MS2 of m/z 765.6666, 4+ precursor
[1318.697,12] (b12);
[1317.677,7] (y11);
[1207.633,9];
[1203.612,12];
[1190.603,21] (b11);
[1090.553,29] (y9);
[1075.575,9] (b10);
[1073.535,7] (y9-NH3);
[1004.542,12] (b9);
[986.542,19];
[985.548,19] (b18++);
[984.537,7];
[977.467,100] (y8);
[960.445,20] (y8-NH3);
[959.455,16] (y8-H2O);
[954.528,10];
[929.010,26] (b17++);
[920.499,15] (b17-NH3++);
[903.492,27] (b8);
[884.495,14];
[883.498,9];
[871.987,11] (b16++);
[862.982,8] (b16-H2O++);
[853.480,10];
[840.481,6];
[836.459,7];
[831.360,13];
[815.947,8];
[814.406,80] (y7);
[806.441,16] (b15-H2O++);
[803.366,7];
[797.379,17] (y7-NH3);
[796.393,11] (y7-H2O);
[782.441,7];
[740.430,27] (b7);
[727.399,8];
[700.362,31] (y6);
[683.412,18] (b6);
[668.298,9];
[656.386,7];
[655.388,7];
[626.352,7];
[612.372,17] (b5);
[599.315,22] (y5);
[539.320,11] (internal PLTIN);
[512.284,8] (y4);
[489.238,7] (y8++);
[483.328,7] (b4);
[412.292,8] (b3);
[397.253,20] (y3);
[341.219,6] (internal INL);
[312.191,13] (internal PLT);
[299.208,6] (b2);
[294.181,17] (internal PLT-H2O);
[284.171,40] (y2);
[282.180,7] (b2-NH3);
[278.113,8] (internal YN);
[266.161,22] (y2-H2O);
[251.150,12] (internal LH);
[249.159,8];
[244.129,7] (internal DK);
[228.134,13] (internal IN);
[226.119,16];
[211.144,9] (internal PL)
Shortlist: {"[+57.0215]-KLLAEAGYTADKPLTINLLYNTSDLHK": "65%", "K[+57.0215]LLAEAGYTADKPLTINLLYNTSDLHK": "5%"}
The fragments leave the site open.
Measured neutral mass: 3058.637 Da

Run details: Sampled organism(s): Escherichia coli. Proteins were subjected to digestion with trypsin. Instrument used: Q Exactive. Fragmentation used: HCD.